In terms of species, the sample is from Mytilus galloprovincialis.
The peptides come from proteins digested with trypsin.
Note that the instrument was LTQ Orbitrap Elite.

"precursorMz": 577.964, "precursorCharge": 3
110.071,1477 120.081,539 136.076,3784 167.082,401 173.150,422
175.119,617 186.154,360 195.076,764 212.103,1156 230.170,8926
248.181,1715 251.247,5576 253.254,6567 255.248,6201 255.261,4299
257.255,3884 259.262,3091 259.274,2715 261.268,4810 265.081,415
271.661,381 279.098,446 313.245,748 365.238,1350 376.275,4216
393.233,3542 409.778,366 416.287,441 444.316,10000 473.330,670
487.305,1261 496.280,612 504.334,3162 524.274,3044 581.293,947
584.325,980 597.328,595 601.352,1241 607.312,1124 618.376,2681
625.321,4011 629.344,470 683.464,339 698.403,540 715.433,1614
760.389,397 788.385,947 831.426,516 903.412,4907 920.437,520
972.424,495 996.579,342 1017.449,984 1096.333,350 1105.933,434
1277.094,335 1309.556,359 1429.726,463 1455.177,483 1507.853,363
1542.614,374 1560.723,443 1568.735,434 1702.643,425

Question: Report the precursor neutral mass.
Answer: 1730.870 Da, i.e. (m/z − 1.00728) × 3.

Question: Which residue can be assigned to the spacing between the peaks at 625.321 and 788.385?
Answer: Gap of 163.064 observed, consistent with residue mass 163.063 for tyrosine (Y).

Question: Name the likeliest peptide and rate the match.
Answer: [TMT6plex]-YMTYDNPNQK[TMT6plex] (0.99)

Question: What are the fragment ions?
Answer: {"136.076": "immonium Y", "230.170": "intact tag", "365.238": "a1", "376.275": "y1", "393.233": "b1", "487.305": "y2-17", "496.280": "a2", "504.334": "y2", "524.274": "b2", "597.328": "a3", "601.352": "y3-17", "607.312": "b3-18", "618.376": "y3", "625.321": "b3", "698.403": "y4-17", "715.433": "y4", "760.389": "a4", "788.385": "b4", "903.412": "b5", "1017.449": "b6"}